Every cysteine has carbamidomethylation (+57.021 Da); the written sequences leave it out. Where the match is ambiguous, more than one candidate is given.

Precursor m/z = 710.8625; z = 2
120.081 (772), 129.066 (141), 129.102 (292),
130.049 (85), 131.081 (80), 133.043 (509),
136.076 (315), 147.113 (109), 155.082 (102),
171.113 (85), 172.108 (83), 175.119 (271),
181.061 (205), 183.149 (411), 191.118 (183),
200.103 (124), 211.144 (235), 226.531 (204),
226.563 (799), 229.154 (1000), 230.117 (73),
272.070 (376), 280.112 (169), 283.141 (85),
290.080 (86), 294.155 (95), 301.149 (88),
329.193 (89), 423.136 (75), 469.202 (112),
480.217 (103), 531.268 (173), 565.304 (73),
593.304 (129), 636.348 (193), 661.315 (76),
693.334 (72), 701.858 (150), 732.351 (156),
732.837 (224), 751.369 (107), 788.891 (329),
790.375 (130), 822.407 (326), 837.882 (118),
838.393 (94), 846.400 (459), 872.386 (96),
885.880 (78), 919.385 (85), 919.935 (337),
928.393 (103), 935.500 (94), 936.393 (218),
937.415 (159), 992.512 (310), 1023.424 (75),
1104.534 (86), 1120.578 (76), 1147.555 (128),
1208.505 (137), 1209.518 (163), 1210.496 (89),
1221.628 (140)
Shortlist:
1) QATQGLADFINSR	very high, 99%
Formula: C60H97N19O21 | Calculated monoisotopic mass: 1419.7106 Da | Bond coverage: 8 of 12 | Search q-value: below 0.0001 | Species: Fervidobacterium pennivorans | Observed mass: 1419.710 Da | Stretches of unproven order: Q1-A2, F9-S12
Peaks accounted for:
F immonium 120.081
a2 172.108
y1 175.119
b2 200.103
b3-H2O 283.141
b3 301.149
b5-NH3 469.202
y5 636.348
precursor-H2O++ 701.858
y6 751.369
y7 822.407
y8 935.500
y9 992.512
y10 1120.578
y11 1221.628

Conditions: Sampled organism(s): Fervidobacterium pennivorans DSM 9078. Experimental condition: strain: DSM 9078; genome: CP003260. The proteins were cleaved with trypsin. These spectra were measured on Orbitrap Exploris 480.